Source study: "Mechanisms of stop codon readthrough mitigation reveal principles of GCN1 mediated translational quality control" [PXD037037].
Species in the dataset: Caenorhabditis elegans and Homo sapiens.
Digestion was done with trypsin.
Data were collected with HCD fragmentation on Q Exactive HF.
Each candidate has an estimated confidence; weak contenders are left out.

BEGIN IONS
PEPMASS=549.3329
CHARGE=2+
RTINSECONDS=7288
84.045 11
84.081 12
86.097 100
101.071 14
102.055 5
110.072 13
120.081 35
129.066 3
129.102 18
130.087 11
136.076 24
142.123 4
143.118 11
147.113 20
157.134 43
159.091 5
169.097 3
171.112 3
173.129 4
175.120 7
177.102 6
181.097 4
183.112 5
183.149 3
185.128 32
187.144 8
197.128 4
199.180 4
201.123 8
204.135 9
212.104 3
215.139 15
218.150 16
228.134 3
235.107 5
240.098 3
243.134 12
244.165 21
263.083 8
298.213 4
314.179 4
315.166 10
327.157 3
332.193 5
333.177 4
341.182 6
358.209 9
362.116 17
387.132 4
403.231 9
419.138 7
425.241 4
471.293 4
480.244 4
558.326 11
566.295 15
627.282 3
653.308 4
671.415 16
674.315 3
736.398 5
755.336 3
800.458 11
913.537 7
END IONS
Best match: ALLELSLNPK
Chance of being right: 99%
Alternatives: none
Formula: C50H88N12O15; Theoretical neutral mass: 1096.6492 Da; Precursor mass error: +1.9 ppm; Cleavages seen: 8 of 9; Protein: Serine/threonine-protein phosphatase 6 regulatory subunit (saps-1, B2D6K9); Location: 55-64; Neutral mass: 1096.651 Da; Residues whose order the peaks leave open: A1-L2
Interpreted peaks:
86.10	immonium L/I
157.13	a(2)
185.13	b(2)
244.17	y(2)
147.11	y(1)
129.10	y(1)-H2O
671.42	y(6)
215.14	internal LE-CO
243.13	internal LE
84.08	immonium K-NH3
800.46	y(7)
84.05	immonium E-H2O
130.09	y(1)-NH3
558.33	y(5)
315.17	internal SLN
358.21	y(3)
201.12	internal LS
913.54	y(8)
341.18	y(3)-NH3
102.06	immonium E
183.11	internal LS-H2O
298.21	b(3)
173.13	internal LS-CO
471.29	y(4)
212.10	internal NP
228.13	internal LN